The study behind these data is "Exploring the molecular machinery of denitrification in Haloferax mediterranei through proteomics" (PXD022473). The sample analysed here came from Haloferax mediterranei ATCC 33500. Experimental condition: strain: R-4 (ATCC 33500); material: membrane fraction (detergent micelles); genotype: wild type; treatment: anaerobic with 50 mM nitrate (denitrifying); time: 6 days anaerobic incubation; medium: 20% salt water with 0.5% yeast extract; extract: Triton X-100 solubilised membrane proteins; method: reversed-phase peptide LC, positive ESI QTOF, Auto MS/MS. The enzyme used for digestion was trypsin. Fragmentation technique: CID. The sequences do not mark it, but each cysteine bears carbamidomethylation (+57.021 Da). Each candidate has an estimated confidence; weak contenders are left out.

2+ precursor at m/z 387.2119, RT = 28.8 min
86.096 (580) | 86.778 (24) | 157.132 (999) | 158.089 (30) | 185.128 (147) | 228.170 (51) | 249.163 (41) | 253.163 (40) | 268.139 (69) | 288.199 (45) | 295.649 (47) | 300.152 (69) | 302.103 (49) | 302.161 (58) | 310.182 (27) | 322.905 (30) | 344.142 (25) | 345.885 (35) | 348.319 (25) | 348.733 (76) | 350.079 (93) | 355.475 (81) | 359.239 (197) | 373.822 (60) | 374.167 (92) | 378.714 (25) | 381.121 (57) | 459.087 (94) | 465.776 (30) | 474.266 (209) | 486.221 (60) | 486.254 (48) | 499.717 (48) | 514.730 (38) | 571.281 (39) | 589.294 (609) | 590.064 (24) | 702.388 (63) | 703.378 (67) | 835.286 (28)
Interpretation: ALDDAIR - 98%
Modified residues: none; Elemental formula: C32H56N10O12; Monoisotopic mass: 772.4079 Da; Error: +1.7 ppm; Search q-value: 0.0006; Source protein: Aldo/keto reductase (HFX_1244, I3R3Z7); Residues: 140-146; Protein's organism: Haloferax mediterranei; Observed mass: 772.409 Da; Order taken from the database: I6-R7
Annotation: y2 = 288.20, y3 = 359.24, y4 = 474.27, y5 = 589.29, y6 = 702.39, b2 = 185.13, b3 = 300.15, b5 = 486.22, y5-H2O = 571.28, a2 = 157.13, int(LDD) = 344.14, immonium L/I = 86.10